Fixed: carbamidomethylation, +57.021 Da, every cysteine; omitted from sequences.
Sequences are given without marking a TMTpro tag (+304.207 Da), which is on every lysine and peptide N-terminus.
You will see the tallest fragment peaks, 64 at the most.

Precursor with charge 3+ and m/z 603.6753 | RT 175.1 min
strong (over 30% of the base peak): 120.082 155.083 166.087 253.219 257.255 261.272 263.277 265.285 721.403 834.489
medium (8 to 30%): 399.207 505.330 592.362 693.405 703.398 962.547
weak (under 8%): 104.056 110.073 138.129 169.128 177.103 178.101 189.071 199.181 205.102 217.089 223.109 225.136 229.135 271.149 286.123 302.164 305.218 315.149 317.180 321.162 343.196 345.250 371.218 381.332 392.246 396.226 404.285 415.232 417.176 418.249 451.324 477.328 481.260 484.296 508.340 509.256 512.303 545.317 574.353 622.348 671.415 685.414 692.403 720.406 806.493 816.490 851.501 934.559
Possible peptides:
  SLSEIQPGMLLIGF: confident
Modifications: only the fixed ones
Chemical formula: C77[13C]7H138N16[15N]2O23S
Calculated mass: 1808.0078 Da
Mass error: -2.1 ppm
Intensity explained: 54%
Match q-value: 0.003
Peptide ends: one end was not made by the enzyme
Annotation: immonium F at 120.082, PG internal at 155.083, b4 at 721.403, y1 at 166.087, b5 at 834.489, b6 at 962.547, b3 at 592.362, y6 at 693.405, b4-H2O at 703.398, PGML internal at 399.207, b2 at 505.330, b1 at 392.246, PGM internal at 286.123, b3-H2O at 574.353, a5 at 806.493, y2 at 223.109, GM internal at 189.071, IQPG internal at 396.226

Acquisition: The sample under study is from Cricetulus griseus. Sample details: run type: fraction series; strain: CHO-K1 GS; material: cells; extract: tryptic peptides, high pH reversed-phase fraction; fraction: fraction 4. enzyme=trypsin. For these measurements the instrument was timsTOF Pro.